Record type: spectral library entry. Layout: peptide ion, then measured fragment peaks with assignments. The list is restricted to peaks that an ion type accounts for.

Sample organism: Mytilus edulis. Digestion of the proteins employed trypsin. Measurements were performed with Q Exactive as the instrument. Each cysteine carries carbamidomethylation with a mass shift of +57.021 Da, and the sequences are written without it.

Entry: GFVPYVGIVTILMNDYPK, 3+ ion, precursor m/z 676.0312
147.113 20 y_1
177.102 100 a_2
205.096 93 b_2
226.154 21 y_2-H2O
244.165 77 y_2
360.192 33 internal-VPY
407.228 22 y_3
522.250 22 y_4
530.297 86 internal-PYVGI
636.303 27 y_5
767.338 90 y_6
880.416 40 y_7
1094.546 25 y_9
1095.554 28 y_9 iso1
Confidence: 0.99

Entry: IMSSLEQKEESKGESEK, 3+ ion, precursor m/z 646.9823
147.113 12 y_1
217.137 88 a_2
243.134 7 internal-LE
245.131 13 b_2
270.145 18 internal-SSL-H2O
288.155 7 internal-SSL
363.186 25 y_3
417.198 15 internal-SSLE
531.239 9 y_5-H2O
549.250 36 y_5
575.783 8 y_10 2+
631.302 18 y_11-NH3 2+
639.813 8 y_11 2+
677.344 11 y_6
695.331 12 y_12-H2O 2+
704.333 14 y_12 2+
760.872 17 y_13 2+
764.381 30 y_7
804.391 19 y_14 2+
838.903 17 y_15-H2O 2+
847.907 100 y_15 2+
893.417 24 y_8
904.419 16 y_16-H2O 2+
913.428 57 y_16 2+
1004.454 19 y_9-H2O
1022.461 49 y_9
1150.558 40 y_10
1261.582 21 y_11-NH3
1278.615 22 y_11
1407.660 15 y_12
Confidence: 0.99

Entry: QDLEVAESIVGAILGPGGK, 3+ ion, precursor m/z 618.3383
129.102 24 y_1-H2O
130.086 6 y_1-NH3
155.081 11 internal-GP
173.128 8 internal-SI-CO
201.124 11 internal-SI
261.155 10 y_3
358.207 55 y_4
415.229 100 y_5
469.191 11 b_4-NH3
528.314 22 y_6
585.283 16 b_5
641.397 16 y_7
712.432 16 y_8
769.458 89 y_9
785.371 16 b_7
854.385 17 b_8-H2O
868.519 17 y_10
Confidence: 0.99